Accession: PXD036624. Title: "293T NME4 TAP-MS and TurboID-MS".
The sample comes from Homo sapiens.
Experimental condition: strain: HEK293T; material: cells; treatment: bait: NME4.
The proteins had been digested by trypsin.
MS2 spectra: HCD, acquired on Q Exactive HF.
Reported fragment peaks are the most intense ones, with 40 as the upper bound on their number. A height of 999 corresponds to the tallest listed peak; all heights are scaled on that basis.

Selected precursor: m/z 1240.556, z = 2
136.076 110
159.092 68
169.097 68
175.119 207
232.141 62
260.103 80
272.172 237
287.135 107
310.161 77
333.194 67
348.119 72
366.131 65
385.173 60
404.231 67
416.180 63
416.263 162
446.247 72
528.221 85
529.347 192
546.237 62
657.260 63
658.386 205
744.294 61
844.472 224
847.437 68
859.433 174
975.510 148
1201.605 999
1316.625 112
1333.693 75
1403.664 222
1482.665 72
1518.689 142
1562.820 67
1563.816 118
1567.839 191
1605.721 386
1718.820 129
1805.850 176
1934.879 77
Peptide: GW[+15.9949]TGQESLSDSDPEMWELLQR (prob. 0.75)
Annotation:
159.092  imm W
175.119  y1
260.103  b2
287.135  internal TGQ
416.180  internal TGQE
416.263  y3
528.221  b5-H2O
529.347  y4
546.237  b5
657.260  b6-H2O
658.386  y5
744.294  b7-H2O
844.472  y6
975.510  y7
1201.605  y9
1316.625  y10
1403.664  y11
1518.689  y12
1605.721  y13
1718.820  y14
1805.850  y15
1934.879  y16